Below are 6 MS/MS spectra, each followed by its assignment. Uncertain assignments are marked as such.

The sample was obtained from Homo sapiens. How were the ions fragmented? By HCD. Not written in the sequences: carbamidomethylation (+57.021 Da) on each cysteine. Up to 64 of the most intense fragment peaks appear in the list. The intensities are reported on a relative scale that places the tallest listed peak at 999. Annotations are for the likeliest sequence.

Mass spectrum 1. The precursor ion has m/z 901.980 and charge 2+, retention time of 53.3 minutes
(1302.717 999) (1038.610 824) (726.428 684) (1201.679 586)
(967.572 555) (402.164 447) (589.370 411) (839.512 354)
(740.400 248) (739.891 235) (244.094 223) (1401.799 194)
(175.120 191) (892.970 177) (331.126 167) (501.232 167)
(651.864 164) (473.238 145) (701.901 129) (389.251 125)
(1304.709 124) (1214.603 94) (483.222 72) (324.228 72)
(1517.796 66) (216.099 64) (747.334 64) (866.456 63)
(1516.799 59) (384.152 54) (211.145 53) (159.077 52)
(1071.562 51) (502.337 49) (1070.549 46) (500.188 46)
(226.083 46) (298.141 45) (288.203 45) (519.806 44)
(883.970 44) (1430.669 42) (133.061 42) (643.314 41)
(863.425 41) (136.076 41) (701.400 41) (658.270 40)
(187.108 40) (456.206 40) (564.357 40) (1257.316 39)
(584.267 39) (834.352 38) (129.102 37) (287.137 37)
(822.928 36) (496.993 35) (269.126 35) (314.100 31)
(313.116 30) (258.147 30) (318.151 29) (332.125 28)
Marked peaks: imm Y = 136.076 | b_2 = 159.077 | y_1 = 175.120 | int. SQ = 216.099 | int. QD = 244.094 | b_3-H2O = 269.126 | b_3 = 287.137 | y_2 = 288.203 | int. SQD-H2O = 313.116 | int. SQD = 331.126 | b_4-H2O = 384.152 | y_3 = 389.251 | b_4 = 402.164 | a_5 = 473.238 | b_5-H2O = 483.222 | b_5 = 501.232 | y_4 = 502.337 | y_9^2 = 519.806 | b_6-H2O = 584.267 | y_5 = 589.370 | y_11^2 = 651.864 | y_12^2 = 701.400 | y_6 = 726.428 | b_7-H2O = 747.334 | y_7 = 839.512 | y_15^2 = 866.456 | precursor-H2O^2 = 892.970 | y_8 = 967.572 | y_9 = 1038.610 | y_10 = 1201.679 | y_11 = 1302.717 | y_12 = 1401.799 | y_13 = 1516.799 | y_13 iso1 = 1517.796
Peptide candidates:
1. ASQDVTYAQLHSLTLR, probability 99%
Modifications: none | Formula: C78H127N23O26 | From protein: Leukocyte immunoglobulin-like receptor subfamily B member 3 (LILRB3, O75022)

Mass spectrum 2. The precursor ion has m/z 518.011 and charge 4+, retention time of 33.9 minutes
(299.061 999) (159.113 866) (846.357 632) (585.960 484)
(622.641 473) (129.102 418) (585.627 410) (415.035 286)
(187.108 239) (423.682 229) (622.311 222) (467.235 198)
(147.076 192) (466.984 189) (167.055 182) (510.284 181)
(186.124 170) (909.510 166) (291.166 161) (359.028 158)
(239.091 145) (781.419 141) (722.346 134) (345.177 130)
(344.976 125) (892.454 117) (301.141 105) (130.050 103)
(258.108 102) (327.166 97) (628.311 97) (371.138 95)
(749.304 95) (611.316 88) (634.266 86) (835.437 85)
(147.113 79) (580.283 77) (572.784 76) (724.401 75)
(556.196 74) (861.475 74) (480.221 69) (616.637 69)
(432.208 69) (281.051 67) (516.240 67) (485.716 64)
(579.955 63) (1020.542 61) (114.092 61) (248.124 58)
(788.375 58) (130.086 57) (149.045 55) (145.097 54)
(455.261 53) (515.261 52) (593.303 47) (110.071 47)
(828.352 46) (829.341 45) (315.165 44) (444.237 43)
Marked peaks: y_1-H2O = 129.102 | y_1-NH3 = 130.086 | y_1 = 147.113 | a_2 = 159.113 | b_2 = 187.108 | y_3 = 291.166 | b_3 = 315.165 | y_8^2 = 423.682 | y_10^2 = 516.240 | int. PDNND = 556.196 | y_11^2 = 572.784 | y_16^3 = 585.627 | y_16^3 iso1 = 585.960 | int. PDRLE = 611.316 | y_17^3 = 628.311 | int. PDRLEL = 724.401 | y_7 = 749.304 | y_8-H2O = 828.352 | y_8 = 846.357 | b_9-H2O = 1020.542
Peptide candidates:
1. SVQPDRLELGKPDNNDGSK, probability 90%
Modifications: none | Formula: C85H141N27O33 | From protein: E3 ubiquitin-protein ligase UBR5 (UBR5, O95071)

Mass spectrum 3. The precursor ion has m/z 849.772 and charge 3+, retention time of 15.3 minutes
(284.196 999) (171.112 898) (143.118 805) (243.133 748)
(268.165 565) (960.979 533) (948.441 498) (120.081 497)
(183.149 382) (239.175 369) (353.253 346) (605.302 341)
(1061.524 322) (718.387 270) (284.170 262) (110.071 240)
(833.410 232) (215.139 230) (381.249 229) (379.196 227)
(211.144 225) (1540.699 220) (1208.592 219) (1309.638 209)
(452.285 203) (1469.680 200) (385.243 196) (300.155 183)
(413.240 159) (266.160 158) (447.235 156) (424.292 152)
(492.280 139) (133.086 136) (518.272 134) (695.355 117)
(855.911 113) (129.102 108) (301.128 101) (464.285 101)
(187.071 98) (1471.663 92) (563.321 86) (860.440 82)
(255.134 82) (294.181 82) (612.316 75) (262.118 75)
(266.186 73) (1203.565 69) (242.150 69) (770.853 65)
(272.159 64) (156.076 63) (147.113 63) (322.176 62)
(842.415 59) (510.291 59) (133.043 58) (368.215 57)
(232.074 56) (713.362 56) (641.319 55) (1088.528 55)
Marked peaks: imm H = 110.071 | imm F = 120.081 | y_1-H2O = 129.102 | imm C(cam) = 133.043 | y_1 = 147.113 | y_2-H2O = 266.160 | int. PLG = 268.165 | int. ISA = 272.159 | y_2 = 284.170 | int. GLL = 284.196 | int. GLE = 300.155 | int. PLGL = 381.249 | int. GLLE = 413.240 | y_3 = 447.235 | int. PLGLE = 510.291 | y_4 = 518.272 | y_5 = 605.302 | y_6 = 718.387 | y_7 = 833.410 | y_8 = 948.441 | y_9 = 1061.524 | y_10 = 1208.592 | y_11 = 1309.638 | y_12 = 1469.680
Peptide candidates:
1. RGLLEPLGLECTFIDDISAYHK, probability 90%
Modifications: only the fixed ones | Formula: C114H179N29O35S | From protein: Protein-arginine deiminase type-2 (PADI2, Q9Y2J8)

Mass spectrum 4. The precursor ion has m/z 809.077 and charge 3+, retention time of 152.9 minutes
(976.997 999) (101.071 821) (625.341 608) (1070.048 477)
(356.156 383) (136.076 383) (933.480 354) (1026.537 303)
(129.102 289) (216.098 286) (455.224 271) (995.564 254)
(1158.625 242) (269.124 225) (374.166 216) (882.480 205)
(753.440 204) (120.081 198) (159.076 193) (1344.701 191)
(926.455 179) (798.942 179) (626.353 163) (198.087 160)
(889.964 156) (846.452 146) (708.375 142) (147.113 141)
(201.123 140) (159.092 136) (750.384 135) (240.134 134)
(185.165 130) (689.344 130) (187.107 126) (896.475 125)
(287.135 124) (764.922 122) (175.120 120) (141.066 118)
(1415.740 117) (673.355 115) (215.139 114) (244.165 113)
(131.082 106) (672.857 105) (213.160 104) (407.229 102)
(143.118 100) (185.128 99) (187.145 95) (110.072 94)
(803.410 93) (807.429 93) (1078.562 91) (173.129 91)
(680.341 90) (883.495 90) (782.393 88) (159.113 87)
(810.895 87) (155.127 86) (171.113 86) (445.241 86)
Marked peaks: imm Q = 101.071 | a_2 = 131.082 | imm Y = 136.076 | b_2-H2O = 141.066 | int. GL-CO = 143.118 | b_2 = 159.076 | imm W = 159.092 | int. SV-CO = 159.113 | int. GL = 171.113 | y_1 = 175.120 | int. LA = 185.128 | int. SV = 187.107 | int. SQ-H2O = 198.087 | int. SQ = 216.098 | b_3-H2O = 269.124 | b_3 = 287.135 | b_4-H2O = 356.156 | b_4 = 374.166 | b_5-H2O = 455.224 | y_11^2 = 672.857 | y_11^2 iso1 = 673.355 | y_12^2 = 708.375 | y_13^2 = 764.922 | y_14^2 = 846.452 | y_15^2 = 889.964 | y_16^2 = 933.480 | y_17^2 = 976.997 | y_9 = 995.564 | y_18^2 = 1026.537 | y_19^2 = 1070.048 | y_10 = 1158.625 | y_11 = 1344.701 | y_12 = 1415.740
Peptide candidates:
1. ASQSVSSSYLAWYQ(+0.98)QKPGLAPR, probability 55%
2. ASQSVSSSYLAWYQQ(+0.98)KPGLAPR, probability 45%
Localization is not certain.
From protein: Immunoglobulin kappa variable 3D-20 (IGKV3D-20, A0A0C4DH25)

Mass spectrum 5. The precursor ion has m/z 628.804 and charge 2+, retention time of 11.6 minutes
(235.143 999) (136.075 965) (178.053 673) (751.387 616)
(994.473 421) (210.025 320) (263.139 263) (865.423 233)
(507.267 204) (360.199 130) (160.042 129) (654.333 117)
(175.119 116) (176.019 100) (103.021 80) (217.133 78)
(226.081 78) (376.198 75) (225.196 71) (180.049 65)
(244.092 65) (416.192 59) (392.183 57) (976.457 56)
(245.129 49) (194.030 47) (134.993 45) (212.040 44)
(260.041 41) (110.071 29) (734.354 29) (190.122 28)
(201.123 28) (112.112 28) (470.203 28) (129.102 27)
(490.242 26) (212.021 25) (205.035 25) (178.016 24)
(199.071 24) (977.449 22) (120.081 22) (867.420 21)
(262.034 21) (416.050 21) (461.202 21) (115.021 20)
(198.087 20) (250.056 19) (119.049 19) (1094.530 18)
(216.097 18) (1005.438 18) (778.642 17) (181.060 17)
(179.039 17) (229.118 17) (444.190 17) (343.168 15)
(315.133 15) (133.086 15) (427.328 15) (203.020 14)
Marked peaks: imm F = 120.081 | imm Y = 136.075 | y_1 = 175.119 | int. VE-CO = 201.123 | int. EN-CO = 216.097 | int. EN-H2O = 226.081 | int. VE = 229.118 | a_2 = 235.143 | int. EN = 244.092 | b_2-H2O = 245.129 | b_2 = 263.139 | y_3 = 360.199 | y_6^2 = 376.198 | b_3 = 392.183 | y_4-NH3 = 490.242 | y_4 = 507.267 | y_5 = 654.333 | y_6-NH3 = 734.354 | y_6 = 751.387 | y_7 = 865.423 | y_8-H2O = 976.457 | y_8-NH3 = 977.449 | y_8 = 994.473
Peptide candidates:
1. YVENPFFGQR, probability 99%
Modifications: none | Formula: C59H81N15O16 | From protein: Protein-arginine deiminase type-2 (PADI2, Q9Y2J8)

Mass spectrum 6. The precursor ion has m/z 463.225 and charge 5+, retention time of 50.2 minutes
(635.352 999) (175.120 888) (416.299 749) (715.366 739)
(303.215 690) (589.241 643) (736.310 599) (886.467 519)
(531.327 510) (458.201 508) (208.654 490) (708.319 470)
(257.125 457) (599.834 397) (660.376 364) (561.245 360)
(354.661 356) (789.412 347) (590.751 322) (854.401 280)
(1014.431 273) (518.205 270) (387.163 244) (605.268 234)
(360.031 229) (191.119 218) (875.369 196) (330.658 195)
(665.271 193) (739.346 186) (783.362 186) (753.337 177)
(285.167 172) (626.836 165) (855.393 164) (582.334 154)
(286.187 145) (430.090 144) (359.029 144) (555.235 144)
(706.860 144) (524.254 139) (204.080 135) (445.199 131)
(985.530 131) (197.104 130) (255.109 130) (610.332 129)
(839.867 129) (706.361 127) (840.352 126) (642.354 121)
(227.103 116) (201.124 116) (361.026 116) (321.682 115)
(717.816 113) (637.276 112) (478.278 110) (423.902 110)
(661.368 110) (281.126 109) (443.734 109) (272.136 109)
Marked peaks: y_1 = 175.120 | a_2 = 191.119 | y_3^2 = 208.654 | int. PE = 227.103 | int. DR = 272.136 | int. AGR = 285.167 | y_2-NH3 = 286.187 | y_2 = 303.215 | y_5-H2O^2 = 321.682 | int. DRD = 387.163 | y_3 = 416.299 | y_11^3 = 423.902 | y_7^2 = 443.734 | int. CAGR = 445.199 | int. ADRD = 458.201 | int. DRDM = 518.205 | y_4 = 531.327 | y_10^2 = 599.834 | b_5 = 605.268 | y_11-NH3^2 = 626.836 | y_11^2 = 635.352 | y_5-H2O = 642.354 | y_5 = 660.376 | y_12-H2O^2 = 706.361 | y_12-NH3^2 = 706.860 | a_6 = 708.319 | y_12^2 = 715.366 | b_6 = 736.310 | b_13-H2O^2 = 753.337 | y_6 = 789.412 | y_7 = 886.467 | y_8 = 985.530
Peptide candidates:
1. FADRDMFCAGRVPEEDLKR, probability 99%
Modifications: only the fixed ones | Formula: C98H154N30O31S2 | From protein: T-complex protein 1 subunit eta (CCT7, Q99832)